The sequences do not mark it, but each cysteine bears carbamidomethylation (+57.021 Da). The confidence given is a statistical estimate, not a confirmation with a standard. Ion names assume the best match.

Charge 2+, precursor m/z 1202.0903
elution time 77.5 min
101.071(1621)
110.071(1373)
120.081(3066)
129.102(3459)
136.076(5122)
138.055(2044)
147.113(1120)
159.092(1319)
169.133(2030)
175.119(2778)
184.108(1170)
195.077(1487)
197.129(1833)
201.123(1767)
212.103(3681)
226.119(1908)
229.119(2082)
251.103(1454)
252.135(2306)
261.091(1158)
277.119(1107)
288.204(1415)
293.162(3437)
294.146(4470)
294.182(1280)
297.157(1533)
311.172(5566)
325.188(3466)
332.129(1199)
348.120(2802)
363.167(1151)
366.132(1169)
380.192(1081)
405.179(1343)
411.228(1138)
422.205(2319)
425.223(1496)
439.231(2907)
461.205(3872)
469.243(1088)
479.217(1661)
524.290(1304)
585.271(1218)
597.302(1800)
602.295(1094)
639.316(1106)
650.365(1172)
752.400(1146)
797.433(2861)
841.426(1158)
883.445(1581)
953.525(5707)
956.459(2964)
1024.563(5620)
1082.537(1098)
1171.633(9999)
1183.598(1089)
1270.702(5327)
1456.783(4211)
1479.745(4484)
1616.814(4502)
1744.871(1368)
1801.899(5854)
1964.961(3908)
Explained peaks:
101.071 → Q immonium
120.081 → F immonium
136.076 → Y immonium
159.092 → W immonium
169.133 → PV-CO internal
175.119 → y1
184.108 → a2
195.077 → b2-NH3
197.129 → PV internal
212.103 → b2
288.204 → y2
293.162 → b3-H2O
294.146 → b3-NH3
311.172 → b3
325.188 → PVQ internal
363.167 → FNT internal
422.205 → b4-NH3
439.231 → b4
585.271 → b5-NH3
602.295 → b5
650.365 → y5
797.433 → y6
953.525 → y8
1024.563 → y9
1171.633 → y10
1270.702 → y11
1456.783 → y12
1616.814 → y13
1744.871 → y14
1801.899 → y15
1964.961 → y16
Candidate sequences:
1) NPVQYGQCWVFAGVFNTFLR: confident, 99%
Molecular formula: C113H159N29O28S
Organism: Zalophus californianus
Measured neutral mass: 2402.166 Da

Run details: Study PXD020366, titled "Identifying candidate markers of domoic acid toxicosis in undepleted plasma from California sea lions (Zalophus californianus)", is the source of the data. The origin of the sample is Zalophus californianus. Plasma diluted, reduced (DTT), alkylated (chloroacetamide), LysC/trypsin digested, C18 spin-column cleanup; nanoLC C18 65 min gradient on Orbitrap Fusion Lumos, positive mode, data-dependent HCD, high-resolution MS1 and MS2, label-free MS1 quantification. Recorded for this sample: material: plasma, undepleted. The digestion used trypsin. MS instrument: Orbitrap Fusion Lumos.